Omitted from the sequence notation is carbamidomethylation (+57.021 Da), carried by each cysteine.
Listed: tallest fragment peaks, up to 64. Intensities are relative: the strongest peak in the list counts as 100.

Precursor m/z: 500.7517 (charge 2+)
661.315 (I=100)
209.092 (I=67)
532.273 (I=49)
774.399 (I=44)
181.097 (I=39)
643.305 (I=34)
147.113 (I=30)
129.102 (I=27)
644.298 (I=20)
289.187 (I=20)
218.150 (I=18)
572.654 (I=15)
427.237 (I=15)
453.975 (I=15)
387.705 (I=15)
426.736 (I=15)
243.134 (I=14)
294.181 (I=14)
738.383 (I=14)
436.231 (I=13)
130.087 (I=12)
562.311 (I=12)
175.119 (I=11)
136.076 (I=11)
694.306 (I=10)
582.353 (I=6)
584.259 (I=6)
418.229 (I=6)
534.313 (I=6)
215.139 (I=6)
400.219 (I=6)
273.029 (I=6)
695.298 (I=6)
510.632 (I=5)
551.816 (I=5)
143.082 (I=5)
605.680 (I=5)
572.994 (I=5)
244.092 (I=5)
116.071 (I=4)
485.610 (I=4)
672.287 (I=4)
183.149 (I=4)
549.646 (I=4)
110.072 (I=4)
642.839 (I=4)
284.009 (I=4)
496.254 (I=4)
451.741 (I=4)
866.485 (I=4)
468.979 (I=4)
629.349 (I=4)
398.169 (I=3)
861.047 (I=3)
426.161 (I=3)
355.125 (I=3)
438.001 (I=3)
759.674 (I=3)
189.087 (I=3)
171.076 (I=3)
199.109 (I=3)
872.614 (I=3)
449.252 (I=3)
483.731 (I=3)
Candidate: EPIENEAAK (99%)
Intensity explained: 60%
Source protein: Succinate--CoA ligase [GDP-forming] subunit beta, mitochondrial (SUCLG2, Q96I99)
Position in protein: 283-291
Protein's organism: Homo sapiens
Order not fixed by the main ion series: none
Fragment matches:
  661.315 y6
  209.092 b2-H2O
  532.273 y5
  774.399 y7
  643.305 y6-H2O
  147.113 y1
  129.102 y1-H2O
  289.187 y3
  218.150 y2
  387.705 y7^2
  243.134 int IE
  436.231 y8^2
  130.087 y1-NH3
  694.306 b6-H2O
  418.229 y4
  215.139 int IE-CO
  400.219 y4-H2O
  143.082 int AA
  244.092 int EN
  199.109 a2

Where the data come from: The sample was taken from Homo sapiens. Tandem mass spectra were obtained by HCD.